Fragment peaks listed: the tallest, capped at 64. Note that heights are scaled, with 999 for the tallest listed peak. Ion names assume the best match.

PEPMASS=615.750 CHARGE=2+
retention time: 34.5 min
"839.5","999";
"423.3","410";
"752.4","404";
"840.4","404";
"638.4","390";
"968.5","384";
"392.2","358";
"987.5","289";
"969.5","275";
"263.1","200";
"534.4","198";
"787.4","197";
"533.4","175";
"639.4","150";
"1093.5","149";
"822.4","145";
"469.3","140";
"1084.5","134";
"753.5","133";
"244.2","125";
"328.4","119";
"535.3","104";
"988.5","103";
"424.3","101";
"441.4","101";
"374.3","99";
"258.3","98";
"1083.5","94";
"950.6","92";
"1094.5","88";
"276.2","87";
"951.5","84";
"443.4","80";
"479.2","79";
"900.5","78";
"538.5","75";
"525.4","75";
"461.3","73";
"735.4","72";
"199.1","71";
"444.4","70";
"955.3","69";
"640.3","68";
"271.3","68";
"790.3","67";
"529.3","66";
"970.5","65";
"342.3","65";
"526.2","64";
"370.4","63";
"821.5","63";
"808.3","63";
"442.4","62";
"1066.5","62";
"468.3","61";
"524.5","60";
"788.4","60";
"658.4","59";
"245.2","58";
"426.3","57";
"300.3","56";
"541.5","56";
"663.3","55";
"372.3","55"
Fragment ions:
y2 +EK: 276.2
y3 +F: 423.3
y5 +SQ: 638.4
y6 +N: 752.4
y7 +S: 839.5
y8 +E: 968.5
y9 +D: 1083.5
b2 +M[Oxidation]D: 263.1
b3 +E: 392.2
b4 +S: 479.2
b7 +NSQ: 808.3
b8 +F: 955.3
b9 +E: 1084.5
y2-H2O: 258.3
y4-NH3: 534.4
y6-NH3: 735.4
y7-H2O: 821.5
y7-NH3: 822.4
y8-H2O: 950.6
b3-H2O: 374.3
b4-H2O: 461.3
b6-NH3: 663.3
b7-H2O: 790.3
y4-H2O or y9-H2O(2+): 533.4
y3 M+1: 424.3
y5 M+1: 639.4
y6 M+1: 753.5
y7 M+1: 840.4
y8 M+1: 969.5
Rank 1: M[Oxidation]DESNSQFEK (prob. 0.99)
Modifications: oxidation on M1 | Explained intensity: 66% | Backbone bonds with an ion: 8 of 9 | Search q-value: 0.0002 | Protein: Isopentenyl-diphosphate delta-isomerase (fni, Q6MMK2) | Protein positions: 1-10 | Taxon: Bdellovibrio bacteriovorus

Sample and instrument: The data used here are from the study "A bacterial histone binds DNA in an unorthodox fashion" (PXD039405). The sample: organism: Bdellovibrio bacteriovorus; material: cells; extract: sucrose gradient top fraction (soluble cytosolic proteins); method: LTQ Orbitrap Velos, CID, 120 min stepped gradient. The peptides result from digestion with trypsin. The fragments were produced by CID. MS2 resolution: low (0.5 m/z tolerance).